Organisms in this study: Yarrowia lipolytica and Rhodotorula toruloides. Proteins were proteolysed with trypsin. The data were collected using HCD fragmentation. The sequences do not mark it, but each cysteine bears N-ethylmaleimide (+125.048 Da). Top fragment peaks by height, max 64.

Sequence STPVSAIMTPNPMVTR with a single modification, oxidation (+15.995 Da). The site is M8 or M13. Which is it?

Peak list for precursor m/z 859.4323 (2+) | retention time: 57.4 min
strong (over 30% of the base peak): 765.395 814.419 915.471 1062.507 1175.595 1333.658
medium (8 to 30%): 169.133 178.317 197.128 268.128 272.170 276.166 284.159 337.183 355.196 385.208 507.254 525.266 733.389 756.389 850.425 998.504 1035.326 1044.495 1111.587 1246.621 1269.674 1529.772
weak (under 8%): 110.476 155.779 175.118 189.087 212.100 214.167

M8 fits y7 at 814.419 and y8 at 915.471; the alternative, M13, fails to. The modified site is M8, giving STPVSAIM[Oxidation]TPNPMVTR.

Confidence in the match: 99%
What each peak is: 169.133 internal PV-CO; 175.118 y1; 189.087 b2; 197.128 internal PV; 268.128 b3-H2O; 276.166 y2; 284.159 internal PVS; 355.196 internal PVSA; 385.208 b4; 525.266 b6-H2O; 733.389 y14-CH4SO(2+); 756.389 y14-H2O(2+); 765.395 y14(2+); 814.419 y7; 850.425 precursor-H2O(2+); 915.471 y8; 998.504 y9-CH4SO; 1044.495 y9-H2O; 1062.507 y9; 1111.587 y10-CH4SO; 1175.595 y10; 1246.621 y11; 1333.658 y12; 1529.772 y14